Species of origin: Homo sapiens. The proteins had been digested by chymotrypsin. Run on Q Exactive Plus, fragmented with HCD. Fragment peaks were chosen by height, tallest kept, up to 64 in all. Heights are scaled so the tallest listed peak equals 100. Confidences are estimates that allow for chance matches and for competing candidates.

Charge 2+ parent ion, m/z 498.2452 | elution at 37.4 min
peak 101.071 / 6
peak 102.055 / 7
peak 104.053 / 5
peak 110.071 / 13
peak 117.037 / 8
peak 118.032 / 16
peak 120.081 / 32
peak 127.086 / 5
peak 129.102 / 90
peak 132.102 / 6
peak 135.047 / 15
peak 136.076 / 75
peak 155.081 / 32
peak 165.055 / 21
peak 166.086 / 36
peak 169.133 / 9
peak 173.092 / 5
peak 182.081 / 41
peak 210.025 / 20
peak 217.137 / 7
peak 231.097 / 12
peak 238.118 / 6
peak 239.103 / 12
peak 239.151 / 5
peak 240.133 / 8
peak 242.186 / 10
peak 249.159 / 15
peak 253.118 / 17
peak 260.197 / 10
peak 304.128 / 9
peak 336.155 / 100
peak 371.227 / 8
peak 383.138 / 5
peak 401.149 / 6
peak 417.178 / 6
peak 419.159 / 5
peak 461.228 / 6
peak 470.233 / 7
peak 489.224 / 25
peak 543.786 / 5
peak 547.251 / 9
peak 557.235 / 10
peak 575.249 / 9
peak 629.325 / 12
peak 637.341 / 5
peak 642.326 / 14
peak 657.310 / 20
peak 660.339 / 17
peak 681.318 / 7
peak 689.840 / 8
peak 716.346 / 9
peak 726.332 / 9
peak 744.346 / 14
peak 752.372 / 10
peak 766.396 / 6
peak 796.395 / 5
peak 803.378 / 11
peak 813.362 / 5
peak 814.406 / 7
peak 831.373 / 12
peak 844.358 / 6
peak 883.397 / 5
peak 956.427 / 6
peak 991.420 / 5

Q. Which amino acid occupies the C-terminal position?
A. Tyrosine, symbol Y.

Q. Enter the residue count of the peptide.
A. A total of 9 residues.

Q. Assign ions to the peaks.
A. 182.081 -> y1; 239.103 -> y2; 336.155 -> y3; 242.186 -> b2; 371.227 -> b3; 660.339 -> b6; 814.406 -> b8; 642.326 -> b6-H2O; 796.395 -> b8-H2O; 419.159 -> int. EMGT; 102.055 -> Imm-E; 104.053 -> Imm-M; 136.076 -> Imm-Y

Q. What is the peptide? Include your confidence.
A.
1. LKEMGTPGY | firm

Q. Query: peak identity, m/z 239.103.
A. That peak, m/z 239.103, is y2: the last 2 residues (GY), charge 1+.

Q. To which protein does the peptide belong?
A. Ribosomal protein uL30-like (RPL7L1, Q6DKI1), residues 234 to 242.

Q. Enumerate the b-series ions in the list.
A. b2, b3, b6 and b8.